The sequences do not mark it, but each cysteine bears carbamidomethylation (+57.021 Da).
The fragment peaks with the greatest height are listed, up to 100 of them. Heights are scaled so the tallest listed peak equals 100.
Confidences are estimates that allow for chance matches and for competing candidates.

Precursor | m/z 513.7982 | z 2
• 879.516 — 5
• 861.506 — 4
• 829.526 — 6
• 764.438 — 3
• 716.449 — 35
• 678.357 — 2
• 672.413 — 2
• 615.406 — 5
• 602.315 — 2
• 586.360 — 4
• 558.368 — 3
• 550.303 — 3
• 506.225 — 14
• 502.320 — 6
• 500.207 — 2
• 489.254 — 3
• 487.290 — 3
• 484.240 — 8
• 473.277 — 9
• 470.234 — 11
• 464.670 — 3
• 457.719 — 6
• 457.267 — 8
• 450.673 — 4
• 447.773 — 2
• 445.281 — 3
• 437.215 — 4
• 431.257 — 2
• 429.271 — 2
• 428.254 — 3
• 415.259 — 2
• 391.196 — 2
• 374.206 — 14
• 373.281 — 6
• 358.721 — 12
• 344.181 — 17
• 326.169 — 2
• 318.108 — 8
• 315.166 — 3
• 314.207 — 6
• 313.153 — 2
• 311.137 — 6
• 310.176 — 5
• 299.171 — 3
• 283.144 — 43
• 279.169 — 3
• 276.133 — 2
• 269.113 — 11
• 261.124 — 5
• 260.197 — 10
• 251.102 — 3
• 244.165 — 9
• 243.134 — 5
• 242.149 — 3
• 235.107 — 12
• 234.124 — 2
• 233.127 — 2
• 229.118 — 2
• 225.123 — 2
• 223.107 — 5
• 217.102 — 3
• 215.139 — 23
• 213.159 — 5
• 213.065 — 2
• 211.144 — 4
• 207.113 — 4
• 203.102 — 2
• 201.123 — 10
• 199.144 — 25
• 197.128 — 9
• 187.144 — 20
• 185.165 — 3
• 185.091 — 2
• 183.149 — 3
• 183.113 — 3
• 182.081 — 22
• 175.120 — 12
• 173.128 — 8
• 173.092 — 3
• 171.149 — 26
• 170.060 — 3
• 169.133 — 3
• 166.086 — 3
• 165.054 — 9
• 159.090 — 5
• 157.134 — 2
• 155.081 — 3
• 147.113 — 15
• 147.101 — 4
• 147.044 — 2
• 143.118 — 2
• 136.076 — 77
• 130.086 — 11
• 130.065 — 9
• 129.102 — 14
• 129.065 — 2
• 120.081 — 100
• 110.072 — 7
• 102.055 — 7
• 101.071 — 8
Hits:
#1 FYTIEILK: very high, 99%
Modifications: none | Monoisotopic mass: 1025.5797 Da | Matched intensity: 44% | Bond coverage: 7 of 7 | Precursor neutral mass: 1025.582 Da
Peak labels:
147.113: y1
260.197: y2
373.281: y3
502.320: y4
615.406: y5
716.449: y6
879.516: y7
311.137: b2
129.102: y1-H2O
130.086: y1-NH3
861.506: y7-H2O
431.257: y7-H2O++
283.144: a2
326.169: internal-TIE-H2O
344.181: internal-TIE
457.267: internal-TIEI
102.055: Imm-E
120.081: Imm-F
136.076: Imm-Y

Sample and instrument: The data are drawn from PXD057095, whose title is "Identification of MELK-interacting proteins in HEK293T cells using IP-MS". The sample was taken from Homo sapiens. Recorded for this sample: strain: HEK293T; material: cell lysate; extract: anti-FLAG immunoprecipitate, 3×FLAG peptide eluate; time: 48 h after transfection. Proteins were proteolysed with trypsin. Instrument = Q Exactive HF; fragmentation = HCD.